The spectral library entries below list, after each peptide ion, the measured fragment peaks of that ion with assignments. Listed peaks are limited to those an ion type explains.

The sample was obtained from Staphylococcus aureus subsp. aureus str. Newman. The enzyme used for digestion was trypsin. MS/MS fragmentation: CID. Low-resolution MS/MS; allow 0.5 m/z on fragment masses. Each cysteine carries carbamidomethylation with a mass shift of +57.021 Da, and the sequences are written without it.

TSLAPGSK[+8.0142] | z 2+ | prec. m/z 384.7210
137.03, Intensität 3.0 "y1-H2O"
161.03, Intensität 10.9 "a2"
189.01, Intensität 22.6 "b2"
284.14, Intensität 15.3 "b3-H2O"
302.16, Intensität 3.7 "b3"
334.22, Intensität 2.5 "y7²⁺"
355.22, Intensität 2.6 "b4-H2O"
375.68, Intensität 99.2 "prec-H2O²⁺"
396.23, Intensität 16.5 "y4"
467.26, Intensität 35.0 "y5"
580.37, Intensität 100.0 "y6"
667.43, Intensität 6.1 "y7"
Probability correct: 98%

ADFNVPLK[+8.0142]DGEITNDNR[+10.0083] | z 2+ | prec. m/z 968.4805
299.12, Intensität 6.5 "y2"
448.22, Intensität 5.0 "b4"
519.23, Intensität 4.0 "a5"
528.36, Intensität 2.4 "y4"
530.27, Intensität 4.2 "b5-NH3"
547.27, Intensität 10.4 "b5"
548.35, Intensität 2.0 "b5 iso1"
590.45, Intensität 2.7 "y10²⁺"
629.36, Intensität 7.9 "y5"
695.50, Intensität 29.5 "y12²⁺"
742.42, Intensität 9.9 "y6"
743.47, Intensität 2.2 "y6 iso1"
745.06, Intensität 6.8 "y13²⁺"
757.53, Intensität 1.7 "b7"
802.10, Intensität 4.8 "y14²⁺"
871.55, Intensität 1.5 "y7"
875.65, Intensität 93.2 "y15²⁺"
911.39, Intensität 2.1 "y8-NH3"
928.53, Intensität 31.2 "y8"
929.52, Intensität 11.6 "y8 iso1"
1008.59, Intensität 10.2 "b9"
1009.64, Intensität 4.0 "b9 iso1"
1025.53, Intensität 1.8 "y9-H2O"
1043.53, Intensität 24.5 "y9"
1044.49, Intensität 8.0 "y9 iso1"
1179.63, Intensität 10.5 "y10"
1180.62, Intensität 3.7 "y10 iso1"
1194.61, Intensität 3.1 "b11"
1195.80, Intensität 1.6 "b11 iso1"
1292.73, Intensität 3.6 "y11"
1371.81, Intensität 4.8 "y12-H2O"
1372.77, Intensität 10.8 "y12-NH3"
1373.71, Intensität 2.7 "y12-NH3 iso1"
1389.79, Intensität 100.0 "y12"
1390.76, Intensität 41.6 "y12 iso1"
1637.86, Intensität 11.9 "b15"
1638.90, Intensität 8.6 "b15 iso1"
Probability correct: 99%

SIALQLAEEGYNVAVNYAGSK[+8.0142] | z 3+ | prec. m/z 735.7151
299.11, Intensität 10.0 "y3"
385.28, Intensität 13.1 "b4"
513.40, Intensität 10.4 "b5"
626.05, Intensität 18.9 "y12²⁺"
645.43, Intensität 27.9 "b12²⁺"
647.40, Intensität 46.0 "y6"
680.47, Intensität 9.4 "b7-NH3"
690.31, Intensität 12.0 "y13²⁺"
694.96, Intensität 93.0 "b13²⁺"
697.55, Intensität 23.6 "b7"
746.31, Intensität 46.3 "y7"
790.47, Intensität 27.9 "y15²⁺"
817.48, Intensität 100.0 "y8"
847.07, Intensität 25.4 "y16²⁺"
911.10, Intensität 15.9 "y17²⁺"
916.75, Intensität 13.5 "y9"
918.72, Intensität 20.9 "b17²⁺"
937.61, Intensität 15.4 "b9-H2O"
954.11, Intensität 23.7 "b18²⁺"
955.61, Intensität 15.2 "b9"
967.61, Intensität 15.3 "y18²⁺"
1003.02, Intensität 56.1 "y19²⁺"
1030.79, Intensität 20.0 "y10"
1289.84, Intensität 9.8 "b12"
Probability correct: 99%

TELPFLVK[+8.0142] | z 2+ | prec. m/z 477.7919
203.07, Intensität 11.6 "a2"
231.05, Intensität 30.9 "b2"
344.16, Intensität 11.8 "b3"
362.82, Intensität 3.4 "y6²⁺"
468.68, Intensität 25.0 "prec-H2O²⁺"
611.49, Intensität 48.0 "y5"
724.58, Intensität 100.0 "y6"
800.64, Intensität 3.2 "b7"
Probability correct: 98%